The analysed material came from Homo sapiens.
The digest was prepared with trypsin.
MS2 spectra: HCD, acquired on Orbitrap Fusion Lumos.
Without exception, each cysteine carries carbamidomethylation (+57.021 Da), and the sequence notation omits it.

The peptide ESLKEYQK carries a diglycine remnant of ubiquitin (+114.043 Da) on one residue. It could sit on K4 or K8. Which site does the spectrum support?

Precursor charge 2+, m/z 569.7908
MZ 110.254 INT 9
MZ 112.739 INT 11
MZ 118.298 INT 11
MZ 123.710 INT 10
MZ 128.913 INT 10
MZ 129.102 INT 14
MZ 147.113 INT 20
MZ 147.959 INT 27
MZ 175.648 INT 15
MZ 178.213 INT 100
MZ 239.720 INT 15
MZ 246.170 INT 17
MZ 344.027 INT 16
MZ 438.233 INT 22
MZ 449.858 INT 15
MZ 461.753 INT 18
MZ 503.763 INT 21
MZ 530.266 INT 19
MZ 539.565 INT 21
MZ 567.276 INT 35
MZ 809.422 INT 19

The observation of y1 at 147.113, y3 at 438.233 and y4 at 567.276 is consistent with K4 and inconsistent with K8. Modification site K4, peptide ESLK[+114.0429]EYQK.

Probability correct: 99%
Peak annotations:
m/z 129.102: y1-H2O
m/z 147.113: y1
m/z 438.233: y3
m/z 461.753: y6²⁺
m/z 567.276: y4
m/z 809.422: y5